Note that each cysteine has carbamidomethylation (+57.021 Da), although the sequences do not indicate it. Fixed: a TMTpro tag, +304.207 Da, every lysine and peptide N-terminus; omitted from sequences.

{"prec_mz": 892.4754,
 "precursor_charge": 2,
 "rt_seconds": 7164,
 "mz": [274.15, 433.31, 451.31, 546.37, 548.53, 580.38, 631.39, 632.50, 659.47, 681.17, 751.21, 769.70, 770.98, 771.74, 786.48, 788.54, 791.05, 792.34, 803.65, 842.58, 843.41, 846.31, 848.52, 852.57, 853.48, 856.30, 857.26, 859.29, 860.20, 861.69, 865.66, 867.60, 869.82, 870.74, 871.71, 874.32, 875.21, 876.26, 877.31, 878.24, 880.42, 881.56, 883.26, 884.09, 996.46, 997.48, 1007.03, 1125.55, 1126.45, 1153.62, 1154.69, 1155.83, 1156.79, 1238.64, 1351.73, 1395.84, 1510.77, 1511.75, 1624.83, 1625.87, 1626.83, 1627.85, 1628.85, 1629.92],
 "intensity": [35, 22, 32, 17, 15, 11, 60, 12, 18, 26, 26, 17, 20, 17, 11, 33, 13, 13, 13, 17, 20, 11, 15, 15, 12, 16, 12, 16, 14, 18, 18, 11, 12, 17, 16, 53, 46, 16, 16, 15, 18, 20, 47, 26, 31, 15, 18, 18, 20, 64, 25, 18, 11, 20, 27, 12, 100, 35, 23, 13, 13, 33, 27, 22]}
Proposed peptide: QLLESYDIEDVR, probability 0.99
PTMs: only the fixed ones
Chemical formula: C72[13C]7H127N17[15N]2O27
Theoretical neutral mass: 1782.9324 Da
Precursor mass error: +2.1 ppm
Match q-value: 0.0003
From protein: Unconventional myosin-Vc (MYO5C, Q9NQX4)
Organism: Homo sapiens
Order not shown by the fragments: S5-D7, I8-E9, V11-R12
Ions assigned:
1510.77,b10
1153.62,b7
631.39,y5
883.26,parent-H2O++
274.15,y2
1511.75,b10 M+1
788.54,b4
996.46,y8
1351.73,y11
1154.69,b7 M+1
433.31,b1
1238.64,y10
1125.55,y9
659.47,b3
546.37,b2
997.48,y8 M+1
632.50,y5 M+1
1395.84,b9

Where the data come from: Sample origin: Homo sapiens. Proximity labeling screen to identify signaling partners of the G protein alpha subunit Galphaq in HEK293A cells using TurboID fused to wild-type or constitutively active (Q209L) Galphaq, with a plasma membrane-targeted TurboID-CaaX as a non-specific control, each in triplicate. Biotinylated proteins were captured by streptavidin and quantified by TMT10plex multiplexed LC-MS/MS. Sample conditions: strain: HEK293A; material: cells; extract: streptavidin pulldown of biotinylated proteins; multiplexed conditions: Galphaq(Q209L)-TurboID, Galphaq(wild type)-TurboID, TurboID-CaaX control. The peptides come from proteins digested with trypsin. Acquisition: CID on Orbitrap Fusion. Fragments were measured at unit resolution, so match them within 0.5 m/z.